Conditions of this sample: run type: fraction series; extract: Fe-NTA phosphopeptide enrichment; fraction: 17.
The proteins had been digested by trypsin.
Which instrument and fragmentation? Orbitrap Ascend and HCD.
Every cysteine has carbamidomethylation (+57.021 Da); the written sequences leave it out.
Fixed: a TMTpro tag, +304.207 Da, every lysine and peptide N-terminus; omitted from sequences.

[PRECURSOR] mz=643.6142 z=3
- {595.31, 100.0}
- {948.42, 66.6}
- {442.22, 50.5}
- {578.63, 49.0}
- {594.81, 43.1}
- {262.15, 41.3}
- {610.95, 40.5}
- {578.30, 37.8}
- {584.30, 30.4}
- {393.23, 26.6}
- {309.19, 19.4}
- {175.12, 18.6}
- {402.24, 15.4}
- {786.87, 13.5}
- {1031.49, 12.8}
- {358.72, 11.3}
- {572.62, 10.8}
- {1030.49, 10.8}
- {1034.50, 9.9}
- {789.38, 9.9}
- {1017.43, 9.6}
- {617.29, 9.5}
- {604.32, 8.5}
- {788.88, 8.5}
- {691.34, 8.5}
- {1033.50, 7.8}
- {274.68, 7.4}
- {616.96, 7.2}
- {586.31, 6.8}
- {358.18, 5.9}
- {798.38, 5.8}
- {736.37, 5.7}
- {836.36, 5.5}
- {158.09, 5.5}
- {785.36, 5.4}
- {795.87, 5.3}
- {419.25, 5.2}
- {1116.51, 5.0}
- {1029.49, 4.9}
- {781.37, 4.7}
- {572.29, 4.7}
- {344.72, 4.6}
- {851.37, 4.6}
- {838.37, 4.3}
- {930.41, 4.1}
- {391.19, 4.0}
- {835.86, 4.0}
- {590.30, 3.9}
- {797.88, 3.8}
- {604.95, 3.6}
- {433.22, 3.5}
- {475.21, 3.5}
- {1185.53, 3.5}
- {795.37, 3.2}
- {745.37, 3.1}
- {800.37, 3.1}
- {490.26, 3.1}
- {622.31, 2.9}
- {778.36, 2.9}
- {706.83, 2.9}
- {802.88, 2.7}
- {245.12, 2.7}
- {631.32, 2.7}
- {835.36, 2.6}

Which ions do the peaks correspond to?
158.09 = y1-17 | 175.12 = y1 | 245.12 = y2-17 | 262.15 = y2 | 274.68 = b2^2 | 309.19 = b3-98^2 | 358.18 = b3^2 | 358.72 = b4-98^2 | 391.19 = y3 | 442.22 = b5-98^2 | 490.26 = y4 | 610.95 = p-98^3 | 691.34 = y6 | 785.36 = b11-98^2 | 851.37 = y7 | 930.41 = y8-18 | 948.42 = y8 | 1017.43 = y9-98 | 1116.51 = y10-98

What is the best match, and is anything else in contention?
SRS[Phospho]VS[Phospho]PCSNVESR
Probability: 0.85
Competing matches: S[Phospho]RSVS[Phospho]PCSNVESR, 0.10
These differ only in where the modification sits.

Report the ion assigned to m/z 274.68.
m/z 274.68 is b2^2: the first 2 residues (SR), charge 2+.